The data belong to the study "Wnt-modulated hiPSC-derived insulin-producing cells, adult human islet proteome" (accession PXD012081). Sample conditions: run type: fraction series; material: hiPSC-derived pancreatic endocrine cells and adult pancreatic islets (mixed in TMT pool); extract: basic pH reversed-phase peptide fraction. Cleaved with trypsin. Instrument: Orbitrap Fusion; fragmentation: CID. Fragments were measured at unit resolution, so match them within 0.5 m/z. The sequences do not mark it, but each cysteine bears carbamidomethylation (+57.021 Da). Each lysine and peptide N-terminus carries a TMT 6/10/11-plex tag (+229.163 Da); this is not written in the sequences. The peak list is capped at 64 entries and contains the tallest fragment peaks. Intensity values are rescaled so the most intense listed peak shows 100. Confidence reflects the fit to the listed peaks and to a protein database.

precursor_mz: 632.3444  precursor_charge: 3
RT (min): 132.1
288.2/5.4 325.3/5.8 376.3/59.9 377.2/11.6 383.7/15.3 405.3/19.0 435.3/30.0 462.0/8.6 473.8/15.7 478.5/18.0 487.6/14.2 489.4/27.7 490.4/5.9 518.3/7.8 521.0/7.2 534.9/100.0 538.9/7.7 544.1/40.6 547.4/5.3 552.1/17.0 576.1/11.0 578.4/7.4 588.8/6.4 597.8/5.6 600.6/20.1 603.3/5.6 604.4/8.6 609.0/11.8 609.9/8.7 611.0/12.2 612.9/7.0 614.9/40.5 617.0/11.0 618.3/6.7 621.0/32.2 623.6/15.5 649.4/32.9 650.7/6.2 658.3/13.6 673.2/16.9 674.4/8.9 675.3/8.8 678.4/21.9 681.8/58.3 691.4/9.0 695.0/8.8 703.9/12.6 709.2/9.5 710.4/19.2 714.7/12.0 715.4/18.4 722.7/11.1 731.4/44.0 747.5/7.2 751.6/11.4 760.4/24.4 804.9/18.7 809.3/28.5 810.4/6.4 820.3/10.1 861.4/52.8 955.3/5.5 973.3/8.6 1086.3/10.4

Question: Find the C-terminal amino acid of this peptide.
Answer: Lysine, i.e. K.

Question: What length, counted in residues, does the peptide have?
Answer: 12 residues in total.

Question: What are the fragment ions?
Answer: y1 376.3, y2 489.4, y3 649.4, y3^2 325.3, y4 809.3, y4^2 405.3, y5^2 462.0, b4 678.4, b7^2 487.6, b8^2 544.1, b10^2 703.9, b11^2 760.4, b3-18 603.3, b7-18^2 478.5, b8-18^2 534.9, b9-18^2 614.9, b10-18^2 695.0, a5 747.5, b11-18^2 or y11^2 751.6, y1 M+1 377.2, y2 M+1 490.4, y4 M+1 810.4

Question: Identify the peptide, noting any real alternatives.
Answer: YEVGPPTLCCLK
Probability correct: 0.99

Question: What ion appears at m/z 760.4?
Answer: m/z 760.4 corresponds to b11^2, i.e. the first 11 residues (YEVGPPTLCCL), charge 2+.

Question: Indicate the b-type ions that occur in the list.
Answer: b4, b7, b8, b10 and b11.

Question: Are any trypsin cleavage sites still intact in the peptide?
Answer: No, none.

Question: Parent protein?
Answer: Bromodomain and WD repeat-containing protein 1 (BRWD1, Q9NSI6), residues 1012 to 1023; it is shared, with other genes numbering 1.